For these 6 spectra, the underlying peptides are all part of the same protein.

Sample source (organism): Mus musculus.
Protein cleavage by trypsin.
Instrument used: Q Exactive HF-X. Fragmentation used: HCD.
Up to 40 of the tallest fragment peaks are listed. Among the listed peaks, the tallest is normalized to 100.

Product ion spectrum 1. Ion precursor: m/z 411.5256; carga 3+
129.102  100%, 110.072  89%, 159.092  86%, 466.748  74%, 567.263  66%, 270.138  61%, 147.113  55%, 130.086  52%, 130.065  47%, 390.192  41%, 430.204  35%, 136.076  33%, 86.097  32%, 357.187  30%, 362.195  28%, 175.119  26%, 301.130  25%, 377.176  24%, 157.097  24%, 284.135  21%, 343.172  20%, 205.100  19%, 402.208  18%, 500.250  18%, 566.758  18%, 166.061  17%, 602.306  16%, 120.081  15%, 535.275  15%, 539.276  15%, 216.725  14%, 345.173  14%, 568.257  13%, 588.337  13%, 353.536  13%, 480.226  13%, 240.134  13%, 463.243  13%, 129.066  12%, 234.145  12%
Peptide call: RGESHWWM(ox)K
Estimated confidence: 99%
Fragment assignments:
110.072: Imm-H
129.102: y1-H2O
130.086: y1-NH3
147.113: y1
159.092: Imm-W
284.135: b5^2+
343.172: b3
377.176: b6^2+
390.192: parent-CH4SO^3+
402.208: a4
430.204: b4
480.226: y3
567.263: b5
602.306: y4-CH4SO

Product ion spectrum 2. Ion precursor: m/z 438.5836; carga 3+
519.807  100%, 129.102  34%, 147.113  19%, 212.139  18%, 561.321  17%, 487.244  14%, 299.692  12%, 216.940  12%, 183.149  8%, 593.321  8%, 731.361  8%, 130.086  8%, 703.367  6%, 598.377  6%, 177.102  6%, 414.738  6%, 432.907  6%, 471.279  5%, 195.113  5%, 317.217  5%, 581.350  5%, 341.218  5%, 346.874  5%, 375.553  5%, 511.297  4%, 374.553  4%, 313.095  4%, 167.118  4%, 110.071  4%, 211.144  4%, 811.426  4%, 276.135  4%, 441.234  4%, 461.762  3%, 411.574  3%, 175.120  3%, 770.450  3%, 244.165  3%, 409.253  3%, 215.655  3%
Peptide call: KM(ox)PLTEPLRGR
Estimated confidence: 99%
Fragment assignments:
175.120: y1
183.149: internal PL-CO
211.144: internal PL
212.139: b2-CH4SO
276.135: b2
299.692: y5^2+
346.874: y9^3+
414.738: y7^2+
432.907: parent-NH3^3+
441.234: internal PLTE
471.279: y8^2+
511.297: y9-NH3^2+
519.807: y9^2+
561.321: y10-CH4SO^2+
581.350: y5-NH3
593.321: y10^2+
598.377: y5

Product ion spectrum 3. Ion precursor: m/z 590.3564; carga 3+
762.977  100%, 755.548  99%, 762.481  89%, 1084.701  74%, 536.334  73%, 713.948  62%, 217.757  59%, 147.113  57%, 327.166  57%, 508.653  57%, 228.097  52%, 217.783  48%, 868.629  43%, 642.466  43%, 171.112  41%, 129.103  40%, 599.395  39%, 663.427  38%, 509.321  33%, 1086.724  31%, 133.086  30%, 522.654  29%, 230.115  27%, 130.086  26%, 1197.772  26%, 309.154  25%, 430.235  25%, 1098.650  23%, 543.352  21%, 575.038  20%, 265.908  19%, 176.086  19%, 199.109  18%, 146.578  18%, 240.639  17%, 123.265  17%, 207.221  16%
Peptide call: GSTPTQISEIIIRLIK
Estimated confidence: 99%
Fragment assignments:
129.103: y1-H2O
130.086: y1-NH3
147.113: y1
171.112: internal TP-CO
199.109: internal TP
228.097: b3-H2O
309.154: internal PTQ-H2O
327.166: internal PTQ
508.653: y13^3+
599.395: y10^2+
642.466: y5
663.427: y11^2+
713.948: y12^2+
755.548: y6
762.481: y13^2+
762.977: y13^2+ 13C
868.629: y7
1084.701: y9
1197.772: y10

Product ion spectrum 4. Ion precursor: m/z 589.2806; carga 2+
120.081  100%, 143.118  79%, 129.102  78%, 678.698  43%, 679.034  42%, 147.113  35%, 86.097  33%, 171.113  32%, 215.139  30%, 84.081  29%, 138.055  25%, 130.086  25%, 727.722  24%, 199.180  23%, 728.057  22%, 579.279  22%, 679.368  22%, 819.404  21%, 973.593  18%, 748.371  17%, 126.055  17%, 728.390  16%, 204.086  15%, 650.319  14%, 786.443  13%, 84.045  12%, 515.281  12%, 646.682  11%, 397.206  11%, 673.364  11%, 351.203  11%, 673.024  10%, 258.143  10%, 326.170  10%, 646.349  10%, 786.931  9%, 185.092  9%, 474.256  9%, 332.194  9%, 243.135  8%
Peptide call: DDKASFYGFK
Estimated confidence: 99%
Fragment assignments:
84.081: Imm-K-NH3
120.081: Imm-F
129.102: y1-H2O
130.086: y1-NH3
147.113: y1
351.203: y3
474.256: y8^2+
748.371: y6
819.404: y7

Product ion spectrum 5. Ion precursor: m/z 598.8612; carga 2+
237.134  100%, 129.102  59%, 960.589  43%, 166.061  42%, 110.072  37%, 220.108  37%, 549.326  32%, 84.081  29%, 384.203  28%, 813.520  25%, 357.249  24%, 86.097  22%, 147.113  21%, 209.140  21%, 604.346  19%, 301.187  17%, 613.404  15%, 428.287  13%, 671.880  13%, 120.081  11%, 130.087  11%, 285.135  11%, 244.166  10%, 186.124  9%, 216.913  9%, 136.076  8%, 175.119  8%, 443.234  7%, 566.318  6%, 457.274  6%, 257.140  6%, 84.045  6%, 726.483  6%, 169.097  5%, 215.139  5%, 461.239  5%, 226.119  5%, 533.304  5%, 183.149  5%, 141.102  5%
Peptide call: VHFSIGKAPLK
Estimated confidence: 99%
Fragment assignments:
84.081: Imm-K-NH3
86.097: Imm-L/I
110.072: Imm-H
120.081: Imm-F
129.102: y1-H2O
130.087: y1-NH3
141.102: internal AP-CO
147.113: y1
169.097: internal AP
186.124: internal GK
209.140: a2
237.134: b2
257.140: internal HF-CO
285.135: internal HF
357.249: y3
384.203: b3
428.287: y4
549.326: y10^2+
613.404: y6
726.483: y7
813.520: y8
960.589: y9

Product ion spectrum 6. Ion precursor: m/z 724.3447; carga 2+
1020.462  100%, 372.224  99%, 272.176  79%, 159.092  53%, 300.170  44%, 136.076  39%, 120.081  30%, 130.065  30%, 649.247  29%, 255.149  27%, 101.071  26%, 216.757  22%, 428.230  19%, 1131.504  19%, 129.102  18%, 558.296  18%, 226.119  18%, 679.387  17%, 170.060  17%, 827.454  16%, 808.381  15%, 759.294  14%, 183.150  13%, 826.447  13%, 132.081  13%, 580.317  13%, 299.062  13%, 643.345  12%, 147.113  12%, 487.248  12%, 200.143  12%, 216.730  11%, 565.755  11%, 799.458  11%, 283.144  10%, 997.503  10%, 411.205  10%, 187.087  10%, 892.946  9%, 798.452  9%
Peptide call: WLQPDSYADPQK
Estimated confidence: 99%
Fragment assignments:
101.071: Imm-Q
129.102: y1-H2O
136.076: Imm-Y
147.113: y1
159.092: Imm-W
226.119: internal QP
272.176: a2
300.170: b2
372.224: y3
411.205: b3-NH3
428.230: b3
487.248: y4
558.296: y5
565.755: y10-H2O^2+
649.247: internal PDSYAD
808.381: y7
1020.462: y9
1131.504: y10-NH3

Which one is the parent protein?
E3 ubiquitin-protein ligase MYCBP2 (Mycbp2, Q7TPH6).